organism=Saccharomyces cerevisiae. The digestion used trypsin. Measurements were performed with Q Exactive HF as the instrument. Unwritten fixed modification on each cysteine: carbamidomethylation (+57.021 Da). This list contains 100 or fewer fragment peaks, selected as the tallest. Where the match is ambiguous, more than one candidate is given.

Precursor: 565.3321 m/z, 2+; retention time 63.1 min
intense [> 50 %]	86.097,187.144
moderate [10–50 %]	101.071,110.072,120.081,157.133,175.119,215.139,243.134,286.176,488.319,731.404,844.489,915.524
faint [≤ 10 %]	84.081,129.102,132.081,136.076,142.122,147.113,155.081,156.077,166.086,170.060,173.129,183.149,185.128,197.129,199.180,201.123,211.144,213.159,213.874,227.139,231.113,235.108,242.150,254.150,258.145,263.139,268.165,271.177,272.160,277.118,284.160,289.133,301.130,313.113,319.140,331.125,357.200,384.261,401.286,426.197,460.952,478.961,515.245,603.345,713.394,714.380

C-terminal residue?
R (arginine).

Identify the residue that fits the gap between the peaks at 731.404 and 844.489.
That is a gap of 113.085, so it matches leucine or isoleucine (L/I) (residue mass 113.084).

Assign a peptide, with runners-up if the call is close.
TIAIQDSLIR
Conf.: 99%
Runners-up: none found

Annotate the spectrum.
175.12 = y1 +R; 401.29 = y3 +LI; 488.32 = y4 +S; 603.35 = y5 +D; 731.40 = y6 +Q; 844.49 = y7 +I; 915.52 = y8 +A; 215.14 = b2 +TI; 286.18 = b3 +A; 271.18 = y2-NH3; 384.26 = y3-NH3; 713.39 = y6-H2O; 714.38 = y6-NH3; 357.20 = y6-H2O^2; 197.13 = b2-H2O; 268.17 = b3-H2O; 187.14 = a2; 157.13 = int IA-CO; 173.13 = int SL-CO; 185.13 = int IA; 201.12 = int SL; 242.15 = int IQ; 313.11 = int QDS-H2O; 331.13 = int QDS; 86.10 = immonium L/I; 101.07 = immonium Q

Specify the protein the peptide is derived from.
Valine--tRNA ligase, mitochondrial (VAS1, P07806), residues 203 to 212.

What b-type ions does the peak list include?
b2 and b3.

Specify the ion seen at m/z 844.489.
Identity of m/z 844.489: y7 - the last 7 residues (IQDSLIR), charge 1+.